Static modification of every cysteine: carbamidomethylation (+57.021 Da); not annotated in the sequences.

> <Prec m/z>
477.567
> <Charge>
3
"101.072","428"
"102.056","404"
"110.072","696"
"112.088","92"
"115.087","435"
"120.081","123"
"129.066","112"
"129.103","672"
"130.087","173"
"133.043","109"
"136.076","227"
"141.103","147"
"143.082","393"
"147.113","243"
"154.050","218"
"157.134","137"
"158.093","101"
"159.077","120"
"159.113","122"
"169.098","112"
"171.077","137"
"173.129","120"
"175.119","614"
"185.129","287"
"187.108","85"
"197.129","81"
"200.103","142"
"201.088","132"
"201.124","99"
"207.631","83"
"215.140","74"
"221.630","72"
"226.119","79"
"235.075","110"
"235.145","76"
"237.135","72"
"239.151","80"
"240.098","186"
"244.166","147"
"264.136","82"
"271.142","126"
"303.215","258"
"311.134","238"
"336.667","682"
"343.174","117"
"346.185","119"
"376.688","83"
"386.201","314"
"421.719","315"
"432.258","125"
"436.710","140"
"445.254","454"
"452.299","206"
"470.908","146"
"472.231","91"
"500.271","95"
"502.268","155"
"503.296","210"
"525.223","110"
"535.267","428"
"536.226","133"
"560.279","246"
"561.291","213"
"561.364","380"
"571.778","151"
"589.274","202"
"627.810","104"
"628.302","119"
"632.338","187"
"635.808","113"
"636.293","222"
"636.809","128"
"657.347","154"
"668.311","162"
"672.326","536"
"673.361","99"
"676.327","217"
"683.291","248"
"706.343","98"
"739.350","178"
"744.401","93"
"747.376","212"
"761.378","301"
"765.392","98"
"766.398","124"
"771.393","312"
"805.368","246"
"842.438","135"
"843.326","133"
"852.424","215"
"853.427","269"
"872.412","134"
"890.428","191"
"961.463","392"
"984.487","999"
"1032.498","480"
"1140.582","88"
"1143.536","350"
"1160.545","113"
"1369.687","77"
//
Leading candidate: AAQQAAEEEAEKR (prob. 0.99)
Elemental formula: C57H95N19O24
Monoisotopic mass: 1429.6797 Da
Share of listed intensity explained: 28%
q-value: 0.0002
Protein: IQ motif and ubiquitin-like domain-containing protein (Tb07.13M20.660, Q57Y89)
Residues: 463-475
Annotation:
* 175.119 = y1
* 303.215 = y2
* 432.258 = y3
* 503.296 = y4
* 632.338 = y5
* 761.378 = y6
* 890.428 = y7
* 961.463 = y8
* 1032.498 = y9
* 143.082 = b2
* 271.142 = b3
* 158.093 = y1-NH3
* 872.412 = y7-H2O
* 436.710 = y7-H2O(2+)
* 472.231 = y8-H2O(2+)
* 1143.536 = y10-NH3
* 571.778 = y10-H2O(2+)
* 635.808 = y11-H2O(2+)
* 636.293 = y11-NH3(2+)
* 115.087 = a2
* 101.072 = immonium Q
* 102.056 = immonium E
* 112.088 = immonium R-NH3

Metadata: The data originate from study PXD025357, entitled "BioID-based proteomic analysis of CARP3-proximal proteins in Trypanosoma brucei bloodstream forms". Sample species: Trypanosoma brucei. Protease: trypsin. Mass spectrometer: Q Exactive. Where isotope peaks gave a fragment's charge, it was converted to its singly charged m/z.